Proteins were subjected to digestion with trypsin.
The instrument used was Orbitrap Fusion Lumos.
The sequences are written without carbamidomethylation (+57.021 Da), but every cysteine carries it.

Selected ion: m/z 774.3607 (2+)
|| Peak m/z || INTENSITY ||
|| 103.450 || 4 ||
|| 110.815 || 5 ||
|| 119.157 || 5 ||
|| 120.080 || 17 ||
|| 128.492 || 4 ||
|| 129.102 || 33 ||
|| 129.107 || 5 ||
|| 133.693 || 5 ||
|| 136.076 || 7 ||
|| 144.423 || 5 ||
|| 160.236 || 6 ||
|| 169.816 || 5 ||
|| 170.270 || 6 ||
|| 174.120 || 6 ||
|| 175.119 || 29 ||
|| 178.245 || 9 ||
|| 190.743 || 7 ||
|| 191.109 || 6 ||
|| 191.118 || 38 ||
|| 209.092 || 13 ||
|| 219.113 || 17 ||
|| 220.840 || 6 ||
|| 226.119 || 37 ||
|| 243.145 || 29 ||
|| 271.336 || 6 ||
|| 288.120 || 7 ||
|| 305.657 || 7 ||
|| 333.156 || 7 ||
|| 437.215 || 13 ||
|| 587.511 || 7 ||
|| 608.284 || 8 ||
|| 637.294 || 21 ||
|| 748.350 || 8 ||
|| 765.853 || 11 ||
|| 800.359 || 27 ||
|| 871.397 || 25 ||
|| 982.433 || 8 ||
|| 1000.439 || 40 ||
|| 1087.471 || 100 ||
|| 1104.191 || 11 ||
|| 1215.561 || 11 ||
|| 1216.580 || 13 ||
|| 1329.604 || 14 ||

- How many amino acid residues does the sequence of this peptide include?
  13 residues long.

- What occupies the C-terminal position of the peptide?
  R, that is, arginine.

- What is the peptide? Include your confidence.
  AFNKSEAYAEFDR (confidence 0.99)

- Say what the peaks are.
  - y(9), 1087.471
- y(8), 1000.439
- a(2), 191.118
- internal-NK, 243.145
- y(1), 175.119
- y(6), 800.359
- y(7), 871.397
- y(5), 637.294
- b(2), 219.113
- imm F, 120.080
- y(11), 1329.604
- y(3), 437.215
- y(10), 1215.561
- p-NH3++, 765.853
- y(10)++, 608.284
- y(8)-H2O, 982.433
- internal-SEA, 288.120
- b(3), 333.156
- imm Y, 136.076

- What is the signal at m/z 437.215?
  m/z 437.215 = y(3); the last 3 residues (FDR), charge 1+.

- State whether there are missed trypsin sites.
  Missed sites: 1, after K4.